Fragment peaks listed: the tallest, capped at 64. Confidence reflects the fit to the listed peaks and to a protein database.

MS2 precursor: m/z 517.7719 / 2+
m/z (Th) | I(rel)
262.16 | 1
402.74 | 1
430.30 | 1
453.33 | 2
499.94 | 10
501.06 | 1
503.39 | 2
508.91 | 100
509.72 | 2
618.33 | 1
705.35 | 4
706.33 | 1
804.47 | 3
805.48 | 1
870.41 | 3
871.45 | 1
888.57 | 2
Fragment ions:
262.16  y2 +DK
503.39  y4 +KI
705.35  y6 +SD
804.47  y7 +V
453.33  y8++ +T
870.41  b8-H2O
508.91  precursor-H2O++
706.33  y6 isotope
805.48  y7 isotope
Candidates, best first:
#1 ETVSDKIDK - 0.99
Share of listed intensity explained: 86% | Cleavages seen: 5 of 8 | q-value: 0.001 | Neutral mass: 1033.529 Da | Order not shown by the fragments: S4-D5, K6-I7, D8-K9

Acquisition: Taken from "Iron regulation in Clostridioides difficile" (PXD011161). Origin (species): Clostridioides difficile 050-P50-2011. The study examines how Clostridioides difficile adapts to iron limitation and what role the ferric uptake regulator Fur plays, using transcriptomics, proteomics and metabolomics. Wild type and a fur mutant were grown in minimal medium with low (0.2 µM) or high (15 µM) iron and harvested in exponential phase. Sample conditions: material: cells (cytoplasmic proteome); genotype: wild type; treatment: low iron; dose: 0.2 µM iron; time: exponential growth phase; medium: Clostridium difficile minimal medium (CDMM). Enzyme: trypsin. Mass spectrometer LTQ Orbitrap Elite, fragmentation CID. Fragment m/z values are accurate only to about 0.5.